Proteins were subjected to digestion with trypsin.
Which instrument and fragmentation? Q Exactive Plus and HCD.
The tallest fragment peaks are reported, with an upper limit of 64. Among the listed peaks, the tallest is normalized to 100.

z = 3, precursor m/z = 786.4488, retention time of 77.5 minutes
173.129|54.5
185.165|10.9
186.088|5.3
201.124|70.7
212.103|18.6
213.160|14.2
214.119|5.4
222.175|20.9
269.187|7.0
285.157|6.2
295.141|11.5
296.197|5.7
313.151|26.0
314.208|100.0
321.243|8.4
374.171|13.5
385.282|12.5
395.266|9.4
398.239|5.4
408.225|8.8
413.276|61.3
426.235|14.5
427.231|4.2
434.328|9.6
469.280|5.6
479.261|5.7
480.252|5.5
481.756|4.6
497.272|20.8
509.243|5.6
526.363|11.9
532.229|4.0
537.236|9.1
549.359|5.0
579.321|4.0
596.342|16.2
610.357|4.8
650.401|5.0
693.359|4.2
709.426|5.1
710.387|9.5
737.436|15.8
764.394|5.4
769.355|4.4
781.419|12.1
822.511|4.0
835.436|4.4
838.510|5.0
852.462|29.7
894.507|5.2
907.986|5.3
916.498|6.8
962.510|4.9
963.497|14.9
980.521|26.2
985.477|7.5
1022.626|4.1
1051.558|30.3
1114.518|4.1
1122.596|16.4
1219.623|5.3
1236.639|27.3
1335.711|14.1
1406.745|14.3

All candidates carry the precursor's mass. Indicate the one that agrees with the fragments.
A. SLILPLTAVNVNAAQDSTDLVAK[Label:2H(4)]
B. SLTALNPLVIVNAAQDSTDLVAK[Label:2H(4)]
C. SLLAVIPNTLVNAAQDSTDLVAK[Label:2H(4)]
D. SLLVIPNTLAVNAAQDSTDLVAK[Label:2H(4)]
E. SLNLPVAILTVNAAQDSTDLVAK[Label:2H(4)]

D: SLLVIPNTLAVNAAQDSTDLVAK[Label:2H(4)].

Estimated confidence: 99%
Ion assignments:
- 222.175: y2
- 321.243: y3
- 434.328: y4
- 549.359: y5
- 650.401: y6
- 737.436: y7
- 852.462: y8
- 980.521: y9
- 1051.558: y10
- 1122.596: y11
- 1236.639: y12
- 1335.711: y13
- 1406.745: y14
- 916.498: y18^2
- 201.124: b2
- 314.208: b3
- 413.276: b4
- 526.363: b5
- 838.510: b8
- 1022.626: b10
- 835.436: y8-NH3
- 962.510: y9-H2O
- 963.497: y9-NH3
- 481.756: y9-H2O^2
- 1219.623: y12-NH3
- 296.197: b3-H2O
- 395.266: b4-H2O
- 173.129: a2
- 385.282: a4
- 185.165: LV-CO internal
- 186.088: NA internal
- 212.103: PN internal
- 213.160: LV internal
- 214.119: VN internal
- 285.157: AVN internal
- 295.141: PNT-H2O internal
- 313.151: PNT internal
- 398.239: LAVN internal
- 426.235: IPNT internal
- 497.272: PNTLA internal
- 596.342: PNTLAV internal